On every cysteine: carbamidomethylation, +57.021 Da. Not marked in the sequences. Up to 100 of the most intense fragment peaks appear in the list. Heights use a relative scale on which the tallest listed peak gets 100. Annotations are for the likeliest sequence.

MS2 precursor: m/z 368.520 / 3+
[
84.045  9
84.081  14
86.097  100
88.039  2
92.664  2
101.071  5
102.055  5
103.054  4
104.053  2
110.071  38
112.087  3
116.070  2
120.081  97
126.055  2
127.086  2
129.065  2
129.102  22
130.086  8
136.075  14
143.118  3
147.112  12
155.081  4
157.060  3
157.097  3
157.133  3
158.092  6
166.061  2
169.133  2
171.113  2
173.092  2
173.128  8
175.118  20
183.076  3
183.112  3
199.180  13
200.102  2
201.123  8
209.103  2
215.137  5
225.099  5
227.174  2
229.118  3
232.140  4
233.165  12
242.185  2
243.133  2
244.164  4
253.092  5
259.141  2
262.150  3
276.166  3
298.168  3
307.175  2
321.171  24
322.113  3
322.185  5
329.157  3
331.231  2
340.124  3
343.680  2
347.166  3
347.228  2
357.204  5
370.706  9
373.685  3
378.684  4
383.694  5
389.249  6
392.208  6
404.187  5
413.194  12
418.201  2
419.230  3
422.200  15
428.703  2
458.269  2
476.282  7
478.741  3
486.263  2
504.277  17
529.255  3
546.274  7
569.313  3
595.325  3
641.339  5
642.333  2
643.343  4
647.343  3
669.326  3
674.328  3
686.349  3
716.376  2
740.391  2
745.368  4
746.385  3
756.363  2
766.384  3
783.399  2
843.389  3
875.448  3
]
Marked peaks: L/I immonium (86.097); D immonium (88.039); H immonium (110.071); R-NH3 immonium (112.087); F immonium (120.081); y1-NH3 (158.092); internal-IS-CO (173.128); y1 (175.118); internal-IS-H2O (183.112); internal-IS (201.123); internal-IT (215.137); internal-DH-CO (225.099); internal-S(fo)I (229.118); a2 (233.165); internal-DH (253.092); y2-NH3 (259.141); y2 (276.166); y5++ (321.171); internal-SDH-H2O (322.113); internal-SDH (340.124); y6++ (378.684); y3 (389.249); y7-H2O++ (413.194); y7++ (422.200); y8++ (478.741); y4-H2O (486.263); y4 (504.277); y5 (641.339); y6 (756.363); y7 (843.389)
Interpretation: FISDHS(fo)ITR (prob. 0.90)
Modifications: formylation on S6; Elemental formula: C48H74N14O16; Matched intensity: 59%; Taxon: Homo sapiens; Measured neutral mass: 1102.538 Da

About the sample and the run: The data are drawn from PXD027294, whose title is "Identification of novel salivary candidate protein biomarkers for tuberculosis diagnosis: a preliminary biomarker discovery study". Organism: Homo sapiens. Enzyme used for proteolysis: trypsin. Instrument: Q Exactive; fragmentation: HCD.